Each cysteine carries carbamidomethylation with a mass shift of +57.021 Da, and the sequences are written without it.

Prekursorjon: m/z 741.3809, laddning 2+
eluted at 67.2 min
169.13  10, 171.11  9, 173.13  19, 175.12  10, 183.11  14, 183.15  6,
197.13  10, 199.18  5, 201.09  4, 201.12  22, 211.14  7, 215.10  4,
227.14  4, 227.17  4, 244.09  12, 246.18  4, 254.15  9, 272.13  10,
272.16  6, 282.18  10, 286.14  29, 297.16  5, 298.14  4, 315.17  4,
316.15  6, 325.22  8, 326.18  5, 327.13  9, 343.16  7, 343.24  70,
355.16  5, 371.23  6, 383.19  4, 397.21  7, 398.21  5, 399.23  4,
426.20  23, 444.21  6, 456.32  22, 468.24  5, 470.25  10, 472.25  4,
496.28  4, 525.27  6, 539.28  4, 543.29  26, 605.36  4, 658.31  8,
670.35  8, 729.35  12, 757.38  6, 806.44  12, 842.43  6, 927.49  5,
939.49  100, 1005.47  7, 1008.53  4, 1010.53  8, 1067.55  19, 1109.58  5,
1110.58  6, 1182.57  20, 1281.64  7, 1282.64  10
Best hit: VTVDGAPLADAEPAR
Certainty: secure, 99%
Molecular formula: C63H104N18O23; Calculated mass: 1480.7522 Da; Intensity explained: 48%; Bonds covered: 10 of 14; Source protein: Pseudouridine synthase (SPO2984, Q5LP66); Protein positions: 55-69; Order taken from the database: V1-T2, G5-A6, E12-A14
Labelled peaks: 939.49: b10+ | 201.12: b2+ | 1182.57: y12+ | 173.13: a2+ | 1067.55: y11+ | 183.11: b2-H2O+ | 729.35: y7+ | 806.44: b9-H2O+ | 244.09: DGA internal | 175.12: y1+ | 470.25: y9++ | 282.18: b3-H2O+ | 1282.64: y13+ M+1 | 658.31: y6+ | 1010.53: b11+ | 1281.64: y13+ | 397.21: b4-H2O+ | 211.14: PL internal | 525.27: b6-H2O+ | 316.15: TVD internal | 842.43: y8+ | 326.18: y3-NH3+ | 298.14: AEP internal | 201.09: AE internal | 215.10: VD internal
Likely interfering peptide: IGTVTTTPGIAYTGK, charge 2, m/z 740.41; its peaks: 171.11: b2+ | 272.16: b3+ | 371.23: b4+ | 539.28: y5+ | 1008.53: y10+ | 1109.58: y11+

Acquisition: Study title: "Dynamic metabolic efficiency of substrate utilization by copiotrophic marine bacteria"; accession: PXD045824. Species in the dataset: Alteromonas macleodii and Ruegeria pomeroyi DSS-3. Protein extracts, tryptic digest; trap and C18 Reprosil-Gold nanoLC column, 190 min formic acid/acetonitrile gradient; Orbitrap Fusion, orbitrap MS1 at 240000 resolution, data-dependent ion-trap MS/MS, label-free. Sample details: strain: DSS-3; material: cells; medium: glucose + acetate. Proteins were digested with trypsin. MS/MS acquired on Orbitrap Fusion.